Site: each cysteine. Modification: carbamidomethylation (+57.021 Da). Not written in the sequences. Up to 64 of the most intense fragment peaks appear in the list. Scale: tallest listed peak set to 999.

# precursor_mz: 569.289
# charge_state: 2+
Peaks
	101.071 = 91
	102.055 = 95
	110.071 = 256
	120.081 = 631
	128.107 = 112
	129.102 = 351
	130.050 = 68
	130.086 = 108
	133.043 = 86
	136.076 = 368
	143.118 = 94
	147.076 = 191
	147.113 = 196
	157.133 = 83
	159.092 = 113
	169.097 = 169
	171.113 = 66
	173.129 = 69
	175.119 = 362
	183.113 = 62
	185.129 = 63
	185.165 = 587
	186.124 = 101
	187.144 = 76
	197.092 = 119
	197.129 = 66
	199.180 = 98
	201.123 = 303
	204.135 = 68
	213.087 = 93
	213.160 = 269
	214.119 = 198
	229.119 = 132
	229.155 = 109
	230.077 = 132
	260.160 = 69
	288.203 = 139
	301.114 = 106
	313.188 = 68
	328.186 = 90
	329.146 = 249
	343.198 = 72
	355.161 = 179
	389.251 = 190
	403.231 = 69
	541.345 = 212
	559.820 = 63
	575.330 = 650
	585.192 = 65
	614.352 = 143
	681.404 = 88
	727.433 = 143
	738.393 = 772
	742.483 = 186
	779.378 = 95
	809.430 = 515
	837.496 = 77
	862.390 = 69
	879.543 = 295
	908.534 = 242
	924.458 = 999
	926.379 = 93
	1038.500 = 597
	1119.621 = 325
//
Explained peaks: 175.119 -> y1, 288.203 -> y2, 389.251 -> y3, 575.330 -> y4, 738.393 -> y5, 809.430 -> y6, 924.458 -> y7, 1038.500 -> y8, 214.119 -> b2, 329.146 -> b3, 197.092 -> b2-NH3, 186.124 -> a2, 230.077 -> ND internal, 301.114 -> NDA internal, 136.076 -> Imm-Y, 159.092 -> Imm-W
Matches:
#1 VNDAYWTLR (very strong)
Modifications: none
Calculated mass: 1136.5615 Da
Observed mass: 1136.563 Da

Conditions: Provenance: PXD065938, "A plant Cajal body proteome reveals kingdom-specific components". The sample originates from Nicotiana benthamiana. Sample details: material: leaf nuclear fractions and isolated Cajal bodies; extract: fluorescence-activated sorted nuclei and particles, crosslink reversed; method: label-free, Orbitrap Exploris 480, top20 HCD; pooled peak list. Peptides were produced with trypsin as the protease. Charge deconvolution was applied to those fragments whose charge was readable.